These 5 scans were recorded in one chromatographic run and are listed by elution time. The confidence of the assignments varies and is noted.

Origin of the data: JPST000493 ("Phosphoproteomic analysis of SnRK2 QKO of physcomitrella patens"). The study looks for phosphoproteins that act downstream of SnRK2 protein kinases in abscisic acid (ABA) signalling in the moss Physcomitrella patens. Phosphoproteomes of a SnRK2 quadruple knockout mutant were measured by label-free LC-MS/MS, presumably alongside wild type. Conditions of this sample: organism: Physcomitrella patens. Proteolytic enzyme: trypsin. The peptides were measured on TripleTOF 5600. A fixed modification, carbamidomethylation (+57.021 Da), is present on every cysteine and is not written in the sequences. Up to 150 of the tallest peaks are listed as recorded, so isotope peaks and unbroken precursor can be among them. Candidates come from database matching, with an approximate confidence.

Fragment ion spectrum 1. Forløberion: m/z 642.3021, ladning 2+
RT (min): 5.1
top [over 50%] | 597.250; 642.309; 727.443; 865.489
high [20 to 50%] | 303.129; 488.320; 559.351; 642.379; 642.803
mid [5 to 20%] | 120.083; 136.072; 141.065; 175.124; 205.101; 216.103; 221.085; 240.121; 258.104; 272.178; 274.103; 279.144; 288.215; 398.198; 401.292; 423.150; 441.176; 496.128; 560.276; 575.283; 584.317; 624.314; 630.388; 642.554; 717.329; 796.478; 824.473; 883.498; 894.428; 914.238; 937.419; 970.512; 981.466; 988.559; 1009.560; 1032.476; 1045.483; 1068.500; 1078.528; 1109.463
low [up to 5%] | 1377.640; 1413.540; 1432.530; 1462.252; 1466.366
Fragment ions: 401.292 [y3 +LLR]; 488.320 [y4 +S]; 559.351 [y5 +A]; 630.388 [y6 +A]; 727.443 [y7 +P]; 894.428 [y8 +S[Phospho]]; 981.466 [y9 +S]; 1068.500 [y10 +S]; 303.129 [b4]; 1109.463 [b12]; 883.498 [y9-98]; 970.512 [y10-98]; 141.065 [b2-18]
Possible sequences: {"ASGSSS[Phospho]PAASLLR": 0.95}
PTMs: phosphorylation on S6; Bond coverage: 9 of 12; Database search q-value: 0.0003; Order taken from the database: A1-G3

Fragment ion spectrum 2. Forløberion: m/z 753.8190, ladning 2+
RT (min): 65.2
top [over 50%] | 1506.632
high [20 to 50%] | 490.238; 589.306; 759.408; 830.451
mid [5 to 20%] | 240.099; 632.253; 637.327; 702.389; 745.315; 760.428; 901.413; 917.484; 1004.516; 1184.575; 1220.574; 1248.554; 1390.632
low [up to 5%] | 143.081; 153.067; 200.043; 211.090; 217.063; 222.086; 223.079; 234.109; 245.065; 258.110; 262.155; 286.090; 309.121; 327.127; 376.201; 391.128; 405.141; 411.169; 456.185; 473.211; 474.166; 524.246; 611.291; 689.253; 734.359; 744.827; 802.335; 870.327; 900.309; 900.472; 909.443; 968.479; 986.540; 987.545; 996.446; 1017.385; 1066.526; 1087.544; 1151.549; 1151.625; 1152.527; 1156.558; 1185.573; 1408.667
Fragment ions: 262.155 [y2 +SR]; 376.201 [y3 +N]; 490.238 [y4 +N]; 589.306 [y5 +V]; 702.389 [y6 +L]; 759.408 [y7 +G]; 830.451 [y8 +A]; 917.484 [y9 +S]; 1004.516 [y10 +S]; 1151.549 [y11 +M[Oxidation]]; 1017.385 [b10]; 473.211 [y4-17]; 1087.544 [y11-64]; 1220.574 [y12-98]; 258.110 [b3-98]; 405.141 [b4-98]; 900.309 [b9-18]; 745.315 [parent-17^2]; 1506.632 [parent]
Possible sequences: {"TSS[Phospho]M[Oxidation]SSAGLVNNSR": 0.75, "TS[Phospho]SM[Oxidation]SSAGLVNNSR": 0.10, "T[Phospho]SSM[Oxidation]SSAGLVNNSR": 0.10}

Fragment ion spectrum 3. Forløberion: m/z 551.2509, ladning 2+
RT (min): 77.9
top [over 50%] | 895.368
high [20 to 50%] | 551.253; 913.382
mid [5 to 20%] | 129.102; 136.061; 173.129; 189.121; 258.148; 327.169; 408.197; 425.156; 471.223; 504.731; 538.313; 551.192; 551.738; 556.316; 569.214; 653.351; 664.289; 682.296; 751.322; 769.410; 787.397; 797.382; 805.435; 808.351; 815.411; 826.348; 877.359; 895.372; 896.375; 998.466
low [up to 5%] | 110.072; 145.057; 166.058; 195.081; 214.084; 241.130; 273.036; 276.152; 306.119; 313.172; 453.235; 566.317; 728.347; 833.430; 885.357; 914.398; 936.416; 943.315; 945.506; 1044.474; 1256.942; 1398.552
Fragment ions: 189.121 [y2 +IG]; 276.152 [y3 +S]; 425.156 [b3 +TRS[Phospho]]; 569.214 [b5 +GS]; 682.296 [b6 +I]; 826.348 [b8 +SG]; 913.382 [b9 +S]; 258.148 [y3-18]; 241.130 [b2-17]; 664.289 [b6-18]; 751.322 [b7-18]; 815.411 [b9-98]; 895.368 [b9-18]; 504.731 [b10-18^2]; 551.253 [parent^2]; 896.375 [b9-18 isotope]
Possible sequences: {"TRS[Phospho]GSISGSIG": 0.80, "T[Phospho]RSGSISGSIG": 0.10, "TRSGS[Phospho]ISGSIG": 0.10}

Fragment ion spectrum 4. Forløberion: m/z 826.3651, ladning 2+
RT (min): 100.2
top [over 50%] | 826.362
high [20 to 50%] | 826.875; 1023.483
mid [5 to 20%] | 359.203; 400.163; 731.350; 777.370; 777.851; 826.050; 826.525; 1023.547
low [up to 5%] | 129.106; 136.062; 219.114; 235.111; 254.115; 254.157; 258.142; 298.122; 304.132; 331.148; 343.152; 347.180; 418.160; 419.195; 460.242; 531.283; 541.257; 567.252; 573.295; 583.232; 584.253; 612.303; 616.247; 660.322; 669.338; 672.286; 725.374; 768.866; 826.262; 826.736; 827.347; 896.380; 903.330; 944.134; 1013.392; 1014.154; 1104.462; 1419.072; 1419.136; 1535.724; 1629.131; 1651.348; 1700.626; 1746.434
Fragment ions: 359.203 [y3 +PSR]; 460.242 [y4 +T]; 531.283 [y5 +A]; 725.374 [y7 +GH]; 1023.483 [y10 +PNS]; 612.303 [y12^2 +SL]; 669.338 [y13^2 +N]; 660.322 [y13-18^2]; 418.160 [b4-98]; 777.370 [parent-98^2]; 826.362 [parent^2]
Possible sequences: {"S[Phospho]FNSLPNSGHATPSR": 0.75, "SFNS[Phospho]LPNSGHATPSR": 0.20}

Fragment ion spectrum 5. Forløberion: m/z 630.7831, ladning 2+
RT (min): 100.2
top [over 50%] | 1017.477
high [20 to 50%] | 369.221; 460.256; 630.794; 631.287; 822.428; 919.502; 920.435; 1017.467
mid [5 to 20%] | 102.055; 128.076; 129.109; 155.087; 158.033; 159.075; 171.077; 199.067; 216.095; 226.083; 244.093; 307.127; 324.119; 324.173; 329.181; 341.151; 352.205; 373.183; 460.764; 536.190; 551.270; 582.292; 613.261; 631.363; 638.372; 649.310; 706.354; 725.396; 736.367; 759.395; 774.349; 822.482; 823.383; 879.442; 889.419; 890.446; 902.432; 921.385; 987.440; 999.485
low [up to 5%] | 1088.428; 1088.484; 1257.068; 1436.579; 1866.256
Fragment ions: 369.221 [y3 +PPR]; 649.310 [y5 +LS[Phospho]]; 823.383 [y7 +SS]; 920.435 [y8 +P]; 1017.477 [y9 +P]; 244.093 [b2 +NE]; 341.151 [b3 +P]; 352.205 [y3-17]; 638.372 [y6-98]; 725.396 [y7-98]; 902.432 [y8-18]; 919.502 [y9-98]; 999.485 [y9-18]; 460.256 [y9-98^2]; 226.083 [b2-18]; 324.119 [b3-17]; 216.095 [a2]; 102.055 [imm(E)]
Possible sequences: {"NEPPSSLS[Phospho]PPR": 0.98}
PTMs: phosphorylation on S8; Bond coverage: 5 of 10; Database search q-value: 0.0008; Order taken from the database: N1-E2, L7-S8, P9-R11